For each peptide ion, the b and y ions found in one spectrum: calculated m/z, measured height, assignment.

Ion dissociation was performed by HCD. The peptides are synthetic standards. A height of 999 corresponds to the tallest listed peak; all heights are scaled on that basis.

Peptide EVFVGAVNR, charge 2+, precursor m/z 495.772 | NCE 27
175.119 20 y1
229.118 250 b2
258.648 1 y5++
289.162 40 y2
308.182 32 y6++
376.187 153 b3
381.716 48 y7++
388.230 80 y3
431.251 3 y8++
459.267 86 y4
475.255 12 b4
516.289 999 y5
532.277 2 b5
603.314 2 b6
615.357 259 y6
762.426 318 y7
861.494 3 y8

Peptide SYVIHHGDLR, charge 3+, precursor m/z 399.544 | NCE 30
175.119 266 y1
251.103 339 b2
288.203 860 y2
299.159 163 y5++
350.171 136 b3
367.688 999 y6++
403.230 38 y3
424.230 466 y7++
460.251 273 y4
473.764 819 y8++
555.296 167 y9++
597.310 645 y5
734.369 256 y6

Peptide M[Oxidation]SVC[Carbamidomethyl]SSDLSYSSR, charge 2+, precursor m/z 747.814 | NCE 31
175.119 47 y1
235.075 486 b2
262.151 45 y2
334.143 475 b3
349.183 135 y3
494.174 38 b4
512.246 116 y4
581.246 69 y10++
599.278 234 y5
630.780 10 y11++
712.362 254 y6
783.265 15 b7
827.389 149 y7
914.421 303 y8
1001.453 597 y9
1161.484 999 y10
1260.552 296 y11
1347.584 96 y12

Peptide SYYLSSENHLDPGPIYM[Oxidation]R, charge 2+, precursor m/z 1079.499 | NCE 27
175.119 67 y1
414.166 94 b3
485.218 58 y3
695.354 25 y5
772.862 21 y13++
816.378 96 y14++
849.429 999 y7
872.920 77 y15++
954.451 91 y16++
964.456 171 y8
1077.540 94 y9
1081.458 117 b9
1194.543 135 b10
1214.599 69 y10
1309.570 924 b11
1328.642 65 y11
1544.716 24 y13

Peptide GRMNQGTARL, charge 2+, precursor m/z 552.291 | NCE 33
132.102 125 y1
214.130 332 b2
288.203 125 y2
359.240 156 y3
373.174 110 b7++
459.213 357 b4
460.288 161 y4
486.743 887 b9++
517.309 566 y5
587.272 247 b5
644.293 171 b6
645.368 365 y6
745.341 437 b7
759.411 565 y7
816.378 627 b8
890.451 999 y8

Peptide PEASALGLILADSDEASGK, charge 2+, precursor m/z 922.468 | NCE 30
147.113 135 y1
204.134 233 y2
227.103 580 b2
291.166 386 y3
298.140 999 b3
362.203 375 y4
385.172 323 b4
456.209 368 b5
491.246 357 y5
569.293 938 b6
606.273 97 y6
626.314 194 b7
693.305 479 y7
739.398 592 b8
808.332 483 y8
852.483 361 b9
879.369 893 y9
965.567 120 b10
992.453 956 y10
1105.537 319 y11
1151.631 65 b12
1275.643 715 y13

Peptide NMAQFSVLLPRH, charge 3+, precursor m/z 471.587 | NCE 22
156.077 54 y1
205.119 57 y3++
246.091 311 b2
261.661 48 y4++
312.178 7 y2
317.128 106 b3
318.203 63 y5++
367.737 30 y6++
409.231 999 y3
411.253 60 y7++
445.186 34 b4
484.787 180 y8++
522.315 374 y4
548.817 165 y9++
584.335 850 y10++
592.255 31 b5
629.342 8 b11++
635.399 486 y5
649.856 67 y11++
679.287 40 b6
734.467 120 y6
778.355 58 b7
821.499 158 y7
891.439 59 b8
968.568 149 y8